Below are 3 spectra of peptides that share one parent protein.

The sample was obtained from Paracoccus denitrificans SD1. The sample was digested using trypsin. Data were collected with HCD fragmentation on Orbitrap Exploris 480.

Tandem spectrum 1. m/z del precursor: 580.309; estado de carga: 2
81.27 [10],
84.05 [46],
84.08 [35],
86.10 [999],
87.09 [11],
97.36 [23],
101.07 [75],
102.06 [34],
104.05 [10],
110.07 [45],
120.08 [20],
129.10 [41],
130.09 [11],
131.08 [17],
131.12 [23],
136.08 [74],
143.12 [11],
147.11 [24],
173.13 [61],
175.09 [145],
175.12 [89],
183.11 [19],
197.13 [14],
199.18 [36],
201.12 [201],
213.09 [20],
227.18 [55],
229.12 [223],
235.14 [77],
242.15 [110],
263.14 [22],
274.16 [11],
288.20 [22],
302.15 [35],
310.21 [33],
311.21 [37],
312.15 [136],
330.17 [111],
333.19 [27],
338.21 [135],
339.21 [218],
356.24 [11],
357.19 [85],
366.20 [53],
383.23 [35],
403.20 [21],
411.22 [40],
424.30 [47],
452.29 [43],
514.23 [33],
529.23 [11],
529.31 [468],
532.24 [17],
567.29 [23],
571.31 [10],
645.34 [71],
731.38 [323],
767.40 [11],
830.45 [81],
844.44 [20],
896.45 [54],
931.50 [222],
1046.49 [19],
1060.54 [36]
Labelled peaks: y5 529.31, y6 731.38, b2 229.12, y8 931.50, a2 201.12, b3-H2O 312.15, b3 330.17, y1 175.12, y6-H2O++ 357.19, y7 830.45, b8-H2O 896.45, y6++ 366.20, immonium E-H2O 84.05, b4-H2O 411.22, y9 1060.54, VW[Oxidation] internal 302.15, immonium E 102.06, y3 333.19, TVW[Oxidation] internal 403.20, ETVW[Oxidation] internal 532.24, PV internal 197.13, VW[Oxidation]-CO internal 274.16
What it could be: {"VETVW[Oxidation]PVSAR": 0.90}

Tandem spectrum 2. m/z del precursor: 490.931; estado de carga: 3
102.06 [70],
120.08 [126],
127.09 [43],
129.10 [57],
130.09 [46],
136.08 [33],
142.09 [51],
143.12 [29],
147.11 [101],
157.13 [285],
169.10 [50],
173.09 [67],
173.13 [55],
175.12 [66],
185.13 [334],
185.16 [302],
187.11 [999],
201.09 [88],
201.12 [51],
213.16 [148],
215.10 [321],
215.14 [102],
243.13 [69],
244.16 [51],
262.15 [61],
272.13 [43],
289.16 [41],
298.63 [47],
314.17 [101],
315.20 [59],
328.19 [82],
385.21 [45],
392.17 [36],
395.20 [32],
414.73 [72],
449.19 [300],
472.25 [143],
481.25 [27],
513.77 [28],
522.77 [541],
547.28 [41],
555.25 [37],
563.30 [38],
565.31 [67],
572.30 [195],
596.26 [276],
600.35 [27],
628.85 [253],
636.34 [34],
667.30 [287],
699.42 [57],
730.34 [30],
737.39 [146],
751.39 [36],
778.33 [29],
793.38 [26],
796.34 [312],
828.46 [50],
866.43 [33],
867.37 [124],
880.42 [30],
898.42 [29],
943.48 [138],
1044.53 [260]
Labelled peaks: a2 187.11, y9++ 522.77, b2 215.10, VL-CO internal 185.16, y9 1044.53, y11++ 628.85, y10++ 572.30, VL internal 213.16, y8++ 472.25, y8 943.48, y1 147.11, b3 328.19, y7++ 414.73, immonium E 102.06, y3 315.20, y6 699.42, y1-H2O 129.10, y2-NH3 201.12, PA internal 169.10, y7 828.46, y1-NH3 130.09, y10-H2O++ 563.30, y9-H2O++ 513.77, y5 600.35
What it could be: {"DVLVTN[Deamidated]EVREPAK": 0.99}

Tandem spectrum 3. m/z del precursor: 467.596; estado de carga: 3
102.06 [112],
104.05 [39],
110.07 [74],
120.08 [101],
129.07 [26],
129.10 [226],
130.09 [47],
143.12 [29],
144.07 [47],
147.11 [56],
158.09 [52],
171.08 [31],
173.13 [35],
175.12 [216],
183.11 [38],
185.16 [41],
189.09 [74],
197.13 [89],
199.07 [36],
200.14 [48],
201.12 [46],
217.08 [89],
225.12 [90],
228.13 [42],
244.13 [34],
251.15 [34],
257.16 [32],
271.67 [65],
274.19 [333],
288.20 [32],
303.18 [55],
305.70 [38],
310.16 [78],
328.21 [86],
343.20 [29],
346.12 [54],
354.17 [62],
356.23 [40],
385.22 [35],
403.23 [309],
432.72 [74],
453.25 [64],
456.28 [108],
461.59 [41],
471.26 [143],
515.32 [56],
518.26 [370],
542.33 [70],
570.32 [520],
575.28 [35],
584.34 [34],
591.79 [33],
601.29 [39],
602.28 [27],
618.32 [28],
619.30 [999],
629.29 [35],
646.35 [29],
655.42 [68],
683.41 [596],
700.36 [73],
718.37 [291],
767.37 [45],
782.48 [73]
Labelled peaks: y5 619.30, b7 683.41, b6 570.32, y4 518.26, y2 274.19, y3 403.23, y6 718.37, y1 175.12, b5 471.26, immonium E 102.06, IKDV internal 456.28, TN[Deamidated] internal 217.08, y5++ 310.16, TN[Deamidated]-CO internal 189.09, y6-H2O 700.36, b8 782.48, a6 542.33, a7 655.42, b5-H2O 453.25, TN[Deamidated]E internal 346.12, y1-NH3 158.09, a3 200.14, VT internal 201.12, b3 228.13, precursor-H2O+++ 461.59, b4 356.23, y5-H2O 601.29, VT-H2O internal 183.11, TN[Deamidated]-H2O internal 199.07, y3-H2O 385.22, VT-CO internal 173.13, KD internal 244.13, y2-NH3 257.16, KDV internal 343.20, y5-NH3 602.28
What it could be: {"GGIKDVLVTN[Deamidated]EVR": 0.99}

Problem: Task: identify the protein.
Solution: 3-hydroxy-D-aspartate aldolase (bhcC, A1B8Z1).

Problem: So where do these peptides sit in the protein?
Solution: GGIKDVLVTNEVR (96-108), DVLVTNEVREPAK (100-112), VETVWPVSAR (374-383).

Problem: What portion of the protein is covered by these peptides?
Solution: Sequence coverage is 7% (27 of 387 residues).